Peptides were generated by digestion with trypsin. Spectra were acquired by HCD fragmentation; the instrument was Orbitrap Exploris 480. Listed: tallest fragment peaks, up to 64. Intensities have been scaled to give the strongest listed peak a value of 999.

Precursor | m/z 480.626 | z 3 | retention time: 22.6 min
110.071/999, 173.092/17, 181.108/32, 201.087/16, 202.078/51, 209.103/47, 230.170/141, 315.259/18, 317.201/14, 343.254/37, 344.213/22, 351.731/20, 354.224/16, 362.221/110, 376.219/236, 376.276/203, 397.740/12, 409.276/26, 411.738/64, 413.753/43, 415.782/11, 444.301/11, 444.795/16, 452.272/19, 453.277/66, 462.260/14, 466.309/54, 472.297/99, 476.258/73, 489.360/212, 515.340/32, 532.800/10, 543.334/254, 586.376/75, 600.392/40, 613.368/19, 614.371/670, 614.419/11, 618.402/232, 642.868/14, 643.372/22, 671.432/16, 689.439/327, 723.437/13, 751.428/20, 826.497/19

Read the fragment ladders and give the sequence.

Precursor m/z 480.626, charge 3+, neutral mass 1438.856 Da.

y series, C-terminal residue first, counted from water plus a proton (19.018):
y1 376.276: +357.258 = K(+229.16)
y2 489.360: +113.084 = L/I
y3 618.402: +129.042 = E
y4 689.439: +71.037 = A
y5 826.497: +137.058 = H
From the last y ion to the intact peptide (MH+): 613.37 = an unresolved gap

b ions: N-terminus first, starting mass one proton (1.007):
b1 343.254: +342.247 = L/I with the terminal +229.16
b2 472.297: +129.043 = E
b3 543.334: +71.037 = A
b4 614.371: +71.037 = A
b5 751.428: +137.057 = H

The peptide (tmt)-IEAAHAELK(tmt) is the match, with a theoretical mass of 1438.855 Da. Telling L from I takes more than these masses.

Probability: 0.99
Labelled peaks:
immonium H: 110.07
EA-CO internal: 173.09
AH-CO internal: 181.11
EA internal: 201.09
AH internal: 209.10
whole tag: 230.17
a1: 315.26
b1: 343.25
b5++: 376.22
y1: 376.28
b6++: 411.74
y5++: 413.75
a2: 444.30
b2: 472.30
b7++: 476.26
y2: 489.36
a3: 515.34
b8++: 532.80
b3: 543.33
a4: 586.38
y3-H2O: 600.39
b4: 614.37
y3: 618.40
y4-H2O: 671.43
y4: 689.44
a5: 723.44
b5: 751.43
y5: 826.50